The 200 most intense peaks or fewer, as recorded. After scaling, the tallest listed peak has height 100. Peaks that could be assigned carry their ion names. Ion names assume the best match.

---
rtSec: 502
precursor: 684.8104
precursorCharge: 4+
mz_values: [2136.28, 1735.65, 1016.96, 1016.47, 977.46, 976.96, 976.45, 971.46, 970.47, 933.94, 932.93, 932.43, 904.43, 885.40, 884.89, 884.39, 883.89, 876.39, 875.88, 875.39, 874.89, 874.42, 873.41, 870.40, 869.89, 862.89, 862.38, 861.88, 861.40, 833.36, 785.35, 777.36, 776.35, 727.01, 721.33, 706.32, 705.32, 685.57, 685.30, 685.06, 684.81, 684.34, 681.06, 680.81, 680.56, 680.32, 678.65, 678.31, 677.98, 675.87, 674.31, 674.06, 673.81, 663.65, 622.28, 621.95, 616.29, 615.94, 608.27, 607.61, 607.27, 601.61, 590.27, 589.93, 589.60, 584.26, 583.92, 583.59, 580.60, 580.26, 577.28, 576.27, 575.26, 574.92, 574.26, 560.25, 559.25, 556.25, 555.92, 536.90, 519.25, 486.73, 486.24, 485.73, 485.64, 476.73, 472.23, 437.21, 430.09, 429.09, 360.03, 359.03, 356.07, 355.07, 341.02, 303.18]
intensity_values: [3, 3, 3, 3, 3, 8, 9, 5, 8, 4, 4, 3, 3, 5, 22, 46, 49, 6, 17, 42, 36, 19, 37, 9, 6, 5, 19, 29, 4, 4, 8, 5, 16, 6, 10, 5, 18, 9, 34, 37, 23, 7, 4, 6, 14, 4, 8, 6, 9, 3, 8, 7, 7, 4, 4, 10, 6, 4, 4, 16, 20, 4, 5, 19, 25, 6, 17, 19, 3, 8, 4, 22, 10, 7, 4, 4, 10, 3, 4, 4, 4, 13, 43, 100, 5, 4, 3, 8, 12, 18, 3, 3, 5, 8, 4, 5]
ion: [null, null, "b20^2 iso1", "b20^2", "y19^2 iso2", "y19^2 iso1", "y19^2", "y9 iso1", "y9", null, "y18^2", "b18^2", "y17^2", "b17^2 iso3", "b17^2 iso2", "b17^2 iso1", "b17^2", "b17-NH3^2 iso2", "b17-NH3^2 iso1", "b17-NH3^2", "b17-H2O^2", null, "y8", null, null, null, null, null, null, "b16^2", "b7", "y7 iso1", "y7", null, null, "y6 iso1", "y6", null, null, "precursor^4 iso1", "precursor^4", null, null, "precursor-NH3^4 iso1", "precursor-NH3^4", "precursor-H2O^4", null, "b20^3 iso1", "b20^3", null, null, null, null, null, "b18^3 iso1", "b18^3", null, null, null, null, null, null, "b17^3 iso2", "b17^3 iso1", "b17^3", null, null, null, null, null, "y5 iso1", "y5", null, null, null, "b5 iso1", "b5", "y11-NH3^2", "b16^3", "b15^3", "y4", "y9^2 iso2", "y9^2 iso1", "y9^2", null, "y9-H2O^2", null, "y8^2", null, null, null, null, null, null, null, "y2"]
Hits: {"REDASPESGGEHRAEGTPPAEGSEQR": "confident"}
Mods: none | Formula: C108H170N38O46 | Calculated monoisotopic mass: 2735.2131 Da | Mass error: -0.2 ppm | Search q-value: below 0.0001 | Protein match: ParBC domain-containing protein (padC, Q1D3H3) | Residues: 66-91 | Precursor neutral mass: 2735.212 Da | Order not fixed by the main ion series: R1-S5, P6-E7, G10-E15, S23-E24, Q25-R26

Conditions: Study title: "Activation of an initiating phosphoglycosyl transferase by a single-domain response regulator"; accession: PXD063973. The sample was sourced from Myxococcus xanthus DK 1622. Recorded for this sample: strain: DK1622 background; material: cells. Digestion protease: trypsin. Fragment spectra were generated by HCD and measured on Orbitrap Exploris 480.